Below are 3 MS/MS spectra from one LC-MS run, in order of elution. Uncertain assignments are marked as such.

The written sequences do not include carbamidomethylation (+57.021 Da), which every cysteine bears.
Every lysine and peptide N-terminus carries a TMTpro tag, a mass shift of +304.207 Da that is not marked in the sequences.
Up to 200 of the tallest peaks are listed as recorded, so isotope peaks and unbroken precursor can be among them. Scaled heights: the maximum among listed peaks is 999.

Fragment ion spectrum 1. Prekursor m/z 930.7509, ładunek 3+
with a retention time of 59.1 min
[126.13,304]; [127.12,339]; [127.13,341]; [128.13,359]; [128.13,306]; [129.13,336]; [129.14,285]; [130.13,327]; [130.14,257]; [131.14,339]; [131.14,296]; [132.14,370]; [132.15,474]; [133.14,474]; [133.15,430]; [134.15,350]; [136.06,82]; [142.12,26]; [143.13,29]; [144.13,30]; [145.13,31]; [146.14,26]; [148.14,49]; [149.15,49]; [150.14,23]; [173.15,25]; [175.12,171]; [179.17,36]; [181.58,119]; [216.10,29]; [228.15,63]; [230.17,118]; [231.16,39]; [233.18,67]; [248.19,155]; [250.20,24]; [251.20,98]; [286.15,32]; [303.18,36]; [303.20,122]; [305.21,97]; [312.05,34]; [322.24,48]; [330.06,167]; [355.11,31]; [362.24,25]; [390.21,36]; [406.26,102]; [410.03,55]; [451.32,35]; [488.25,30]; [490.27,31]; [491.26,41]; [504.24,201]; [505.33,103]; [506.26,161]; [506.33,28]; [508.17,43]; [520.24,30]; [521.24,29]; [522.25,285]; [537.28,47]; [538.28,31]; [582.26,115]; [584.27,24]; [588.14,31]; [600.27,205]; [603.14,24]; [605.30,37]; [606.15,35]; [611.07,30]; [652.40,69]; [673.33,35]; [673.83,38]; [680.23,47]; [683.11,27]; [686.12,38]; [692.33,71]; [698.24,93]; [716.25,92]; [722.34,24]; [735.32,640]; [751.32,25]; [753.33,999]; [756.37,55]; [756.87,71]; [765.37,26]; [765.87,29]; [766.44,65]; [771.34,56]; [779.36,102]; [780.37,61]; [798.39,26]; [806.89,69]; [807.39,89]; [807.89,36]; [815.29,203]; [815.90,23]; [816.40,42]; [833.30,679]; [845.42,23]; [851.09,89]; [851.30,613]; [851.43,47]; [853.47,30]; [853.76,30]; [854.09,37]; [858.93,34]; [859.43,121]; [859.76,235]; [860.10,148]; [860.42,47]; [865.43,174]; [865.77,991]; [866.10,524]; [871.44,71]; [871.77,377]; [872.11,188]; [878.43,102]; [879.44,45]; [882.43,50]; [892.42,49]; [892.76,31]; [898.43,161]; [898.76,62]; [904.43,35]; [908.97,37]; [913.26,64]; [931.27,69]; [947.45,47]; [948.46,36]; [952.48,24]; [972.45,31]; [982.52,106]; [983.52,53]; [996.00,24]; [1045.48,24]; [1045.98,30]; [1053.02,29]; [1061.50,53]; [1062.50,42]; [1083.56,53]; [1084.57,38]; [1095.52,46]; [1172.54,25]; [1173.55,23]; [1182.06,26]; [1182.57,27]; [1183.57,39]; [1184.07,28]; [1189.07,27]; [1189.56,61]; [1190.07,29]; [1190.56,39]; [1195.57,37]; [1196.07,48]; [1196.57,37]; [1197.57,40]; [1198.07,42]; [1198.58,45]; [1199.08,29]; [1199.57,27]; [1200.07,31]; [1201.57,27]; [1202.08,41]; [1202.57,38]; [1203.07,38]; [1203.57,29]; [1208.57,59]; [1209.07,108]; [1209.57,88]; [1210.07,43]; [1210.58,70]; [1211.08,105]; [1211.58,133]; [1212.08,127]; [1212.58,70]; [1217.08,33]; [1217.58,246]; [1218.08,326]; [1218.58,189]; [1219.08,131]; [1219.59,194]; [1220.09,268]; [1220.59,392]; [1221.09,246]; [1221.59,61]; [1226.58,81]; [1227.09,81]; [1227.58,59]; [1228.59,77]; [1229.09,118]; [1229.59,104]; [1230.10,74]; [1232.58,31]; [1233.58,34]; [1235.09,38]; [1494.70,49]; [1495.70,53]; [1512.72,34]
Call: TVFNSETPS(+79.97)RQNS(+79.97)VSSNTSQR
ID confidence: good
What each peak is:
- 175.12: y1
- 303.18: y2
- 390.21: y3
- 491.26: y4
- 605.30: y5
- 692.33: y6
- 779.36: y7
- 878.43: y8
- 406.26: b1
- 505.33: b2
- 652.40: b3
- 766.44: b4
- 853.47: b5
- 982.52: b6
- 1083.56: b7
- 286.15: y2-NH3
- 947.45: y9-H3PO4
- 1061.50: y10-H3PO4
- 1189.56: y11-H3PO4
- 673.33: y12-H3PO4++
- 305.21: intact tag
- 126.13: tag reporter
- 127.12: tag reporter
- 127.13: tag reporter
- 128.13: tag reporter
- 128.13: tag reporter
- 129.13: tag reporter
- 129.14: tag reporter
- 130.13: tag reporter
- 130.14: tag reporter
- 131.14: tag reporter
- 131.14: tag reporter
- 132.14: tag reporter
- 132.15: tag reporter
- 133.14: tag reporter
- 133.15: tag reporter
- 134.15: tag reporter
- 506.33: b2 13C
- 673.83: y12-H3PO4++ 13C
- 780.37: y7 13C
- 879.44: y8 13C
- 948.46: y9-H3PO4 13C
- 983.52: b6 13C
- 1062.50: y10-H3PO4 13C
- 1084.57: b7 13C
- 1190.56: y11-H3PO4 13C

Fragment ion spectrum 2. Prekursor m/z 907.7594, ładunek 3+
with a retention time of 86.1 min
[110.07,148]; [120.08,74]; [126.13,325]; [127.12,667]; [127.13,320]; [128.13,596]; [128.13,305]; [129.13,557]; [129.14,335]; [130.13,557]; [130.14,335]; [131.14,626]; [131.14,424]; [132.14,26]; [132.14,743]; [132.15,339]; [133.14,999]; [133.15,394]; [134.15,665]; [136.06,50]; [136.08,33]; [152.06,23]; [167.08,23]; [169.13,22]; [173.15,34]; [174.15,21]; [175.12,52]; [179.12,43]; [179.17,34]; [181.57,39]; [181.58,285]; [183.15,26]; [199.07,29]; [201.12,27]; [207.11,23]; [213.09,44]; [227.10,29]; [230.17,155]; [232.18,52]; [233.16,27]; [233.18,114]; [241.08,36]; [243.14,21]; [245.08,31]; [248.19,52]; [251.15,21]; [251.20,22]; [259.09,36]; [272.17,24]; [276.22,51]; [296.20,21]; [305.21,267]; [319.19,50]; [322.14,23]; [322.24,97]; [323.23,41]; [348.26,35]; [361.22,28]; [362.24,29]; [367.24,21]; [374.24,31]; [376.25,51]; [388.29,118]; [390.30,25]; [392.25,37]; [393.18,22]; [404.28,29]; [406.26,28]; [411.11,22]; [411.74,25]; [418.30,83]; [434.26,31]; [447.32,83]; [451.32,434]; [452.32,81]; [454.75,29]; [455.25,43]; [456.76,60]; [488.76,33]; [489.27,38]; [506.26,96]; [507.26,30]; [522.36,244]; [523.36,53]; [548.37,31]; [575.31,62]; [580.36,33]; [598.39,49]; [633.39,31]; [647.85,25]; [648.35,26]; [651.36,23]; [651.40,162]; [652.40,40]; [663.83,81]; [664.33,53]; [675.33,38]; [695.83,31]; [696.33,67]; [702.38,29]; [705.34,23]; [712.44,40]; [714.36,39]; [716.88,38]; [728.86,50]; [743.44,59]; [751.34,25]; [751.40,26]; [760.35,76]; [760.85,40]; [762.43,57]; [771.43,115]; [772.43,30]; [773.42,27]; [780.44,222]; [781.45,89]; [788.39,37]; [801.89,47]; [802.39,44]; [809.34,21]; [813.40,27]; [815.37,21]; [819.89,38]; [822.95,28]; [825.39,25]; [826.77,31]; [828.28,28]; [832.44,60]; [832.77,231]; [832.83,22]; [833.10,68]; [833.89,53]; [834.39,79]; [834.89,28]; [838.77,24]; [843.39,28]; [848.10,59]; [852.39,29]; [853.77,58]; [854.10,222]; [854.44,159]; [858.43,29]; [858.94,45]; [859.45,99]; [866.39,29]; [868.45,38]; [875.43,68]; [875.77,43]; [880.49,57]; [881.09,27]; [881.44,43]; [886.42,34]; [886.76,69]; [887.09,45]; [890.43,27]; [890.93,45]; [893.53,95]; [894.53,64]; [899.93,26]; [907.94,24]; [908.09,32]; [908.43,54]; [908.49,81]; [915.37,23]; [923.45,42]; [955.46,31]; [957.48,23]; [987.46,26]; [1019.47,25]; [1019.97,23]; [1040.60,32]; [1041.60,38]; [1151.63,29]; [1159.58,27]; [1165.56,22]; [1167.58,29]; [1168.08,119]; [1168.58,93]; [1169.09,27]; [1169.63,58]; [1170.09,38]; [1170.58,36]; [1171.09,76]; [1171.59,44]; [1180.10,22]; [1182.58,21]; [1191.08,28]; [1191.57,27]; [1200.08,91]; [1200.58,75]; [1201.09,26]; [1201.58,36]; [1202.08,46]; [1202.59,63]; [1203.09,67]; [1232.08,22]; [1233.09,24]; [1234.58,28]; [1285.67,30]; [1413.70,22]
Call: M(+15.99)IREGS(+79.97)M(+15.99)SEDEFIEEAK
ID confidence: good
Other contenders: M(+15.99)IREGSM(+15.99)S(+79.97)EDEFIEEAK (speculative)
The site of the modification is ambiguous.
What each peak is, taking the likeliest candidate:
- 451.32: y1
- 522.36: y2
- 651.40: y3
- 780.44: y4
- 893.53: y5
- 1040.60: y6
- 1169.63: y7
- 1413.70: y9
- 361.22: b3++
- 633.39: y3-H2O
- 762.43: y4-H2O
- 1151.63: y7-H2O
- 488.76: b6-H3PO4++
- 832.83: b11-NH3++
- 886.42: precursor-CH4SO+++
- 120.08: imm F
- 305.21: intact tag
- 126.13: tag reporter
- 127.12: tag reporter
- 127.13: tag reporter
- 128.13: tag reporter
- 128.13: tag reporter
- 129.13: tag reporter
- 129.14: tag reporter
- 130.13: tag reporter
- 130.14: tag reporter
- 131.14: tag reporter
- 131.14: tag reporter
- 132.14: tag reporter
- 132.14: tag reporter
- 132.15: tag reporter
- 133.14: tag reporter
- 133.15: tag reporter
- 134.15: tag reporter
- 452.32: y1 13C
- 489.27: b6-H3PO4++ 13C
- 523.36: y2 13C
- 652.40: y3 13C
- 781.45: y4 13C
- 886.76: precursor-CH4SO+++ 13C
- 887.09: precursor-CH4SO+++ 13C2
- 894.53: y5 13C
- 1041.60: y6 13C

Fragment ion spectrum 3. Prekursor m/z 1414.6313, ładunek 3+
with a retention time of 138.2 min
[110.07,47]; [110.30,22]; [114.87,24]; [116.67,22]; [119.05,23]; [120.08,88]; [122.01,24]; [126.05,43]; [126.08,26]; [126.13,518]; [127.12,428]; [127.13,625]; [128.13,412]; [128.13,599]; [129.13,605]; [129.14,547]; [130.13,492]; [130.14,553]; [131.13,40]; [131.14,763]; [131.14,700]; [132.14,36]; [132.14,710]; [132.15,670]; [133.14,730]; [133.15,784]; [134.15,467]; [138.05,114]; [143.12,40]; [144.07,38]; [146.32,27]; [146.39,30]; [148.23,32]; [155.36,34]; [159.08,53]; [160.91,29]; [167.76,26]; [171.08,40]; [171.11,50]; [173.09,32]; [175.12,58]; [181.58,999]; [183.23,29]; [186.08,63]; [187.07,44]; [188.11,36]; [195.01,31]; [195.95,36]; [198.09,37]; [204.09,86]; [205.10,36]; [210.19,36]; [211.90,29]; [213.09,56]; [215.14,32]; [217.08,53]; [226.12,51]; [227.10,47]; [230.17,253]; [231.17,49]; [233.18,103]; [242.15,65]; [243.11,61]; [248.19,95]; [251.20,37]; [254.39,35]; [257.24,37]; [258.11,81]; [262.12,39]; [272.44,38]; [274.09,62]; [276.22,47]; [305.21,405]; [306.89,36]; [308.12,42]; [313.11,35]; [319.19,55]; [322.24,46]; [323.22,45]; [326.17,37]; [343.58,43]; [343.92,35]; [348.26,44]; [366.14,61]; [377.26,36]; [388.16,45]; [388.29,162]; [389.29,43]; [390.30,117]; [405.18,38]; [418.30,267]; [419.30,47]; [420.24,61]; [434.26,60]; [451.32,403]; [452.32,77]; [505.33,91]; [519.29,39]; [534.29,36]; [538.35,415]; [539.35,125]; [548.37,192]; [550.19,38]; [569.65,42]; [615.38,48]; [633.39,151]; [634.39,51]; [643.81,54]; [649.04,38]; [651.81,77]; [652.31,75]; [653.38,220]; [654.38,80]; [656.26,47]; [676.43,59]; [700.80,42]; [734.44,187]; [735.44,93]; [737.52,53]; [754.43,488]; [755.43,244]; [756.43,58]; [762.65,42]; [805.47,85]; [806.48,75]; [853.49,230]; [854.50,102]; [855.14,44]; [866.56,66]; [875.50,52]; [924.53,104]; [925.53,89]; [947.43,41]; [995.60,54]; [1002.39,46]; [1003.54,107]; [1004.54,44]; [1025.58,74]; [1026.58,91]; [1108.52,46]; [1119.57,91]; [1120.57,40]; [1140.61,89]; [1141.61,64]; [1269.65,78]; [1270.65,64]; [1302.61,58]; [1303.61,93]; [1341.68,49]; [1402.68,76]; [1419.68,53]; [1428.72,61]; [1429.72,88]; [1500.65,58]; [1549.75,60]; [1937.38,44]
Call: LSQTAS(+79.97)EDSDVFGEADAIQNNGTS(+79.97)AEDTAVTDSK
ID confidence: speculative
Other contenders: LSQTAS(+79.97)EDS(+79.97)DVFGEADAIQNNGTSAEDTAVTDSK (speculative); LSQTAS(+79.97)EDSDVFGEADAIQNNGT(+79.97)SAEDTAVTDSK (speculative); LSQTASEDS(+79.97)DVFGEADAIQNNGTS(+79.97)AEDTAVTDSK (speculative)
The site of the modification is ambiguous.
What each peak is, taking the likeliest candidate:
- 451.32: y1
- 538.35: y2
- 653.38: y3
- 754.43: y4
- 853.49: y5
- 924.53: y6
- 1025.58: y7
- 1140.61: y8
- 1269.65: y9
- 418.30: b1
- 505.33: b2
- 633.39: b3
- 734.44: b4
- 805.47: b5
- 615.38: b3-H2O
- 1003.54: b7-H3PO4
- 1419.68: b11-H3PO4
- 1500.65: b11-NH3
- 390.30: a1
- 258.11: internal GEA
- 405.18: internal FGEA
- 120.08: imm F
- 305.21: intact tag
- 126.13: tag reporter
- 127.12: tag reporter
- 127.13: tag reporter
- 128.13: tag reporter
- 128.13: tag reporter
- 129.13: tag reporter
- 129.14: tag reporter
- 130.13: tag reporter
- 130.14: tag reporter
- 131.13: tag reporter
- 131.14: tag reporter
- 131.14: tag reporter
- 132.14: tag reporter
- 132.14: tag reporter
- 132.15: tag reporter
- 133.14: tag reporter
- 133.15: tag reporter
- 134.15: tag reporter
- 419.30: b1 13C
- 452.32: y1 13C
- 539.35: y2 13C
- 634.39: b3 13C
- 654.38: y3 13C
- 735.44: b4 13C
- 755.43: y4 13C
- 756.43: y4 13C2
- 806.48: b5 13C
- 854.50: y5 13C
- 925.53: y6 13C
- 1004.54: b7-H3PO4 13C
- 1026.58: y7 13C
- 1141.61: y8 13C
- 1270.65: y9 13C

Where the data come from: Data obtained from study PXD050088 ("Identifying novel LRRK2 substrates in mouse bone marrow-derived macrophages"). Biological source: Mus musculus. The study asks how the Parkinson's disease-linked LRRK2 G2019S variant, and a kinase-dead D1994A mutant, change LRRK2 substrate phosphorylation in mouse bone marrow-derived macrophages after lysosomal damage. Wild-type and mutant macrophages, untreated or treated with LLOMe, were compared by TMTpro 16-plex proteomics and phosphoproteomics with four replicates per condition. Experimental condition: material: bone marrow-derived macrophages. Digestion of the proteins employed trypsin. Instrument: Orbitrap Eclipse, HCD.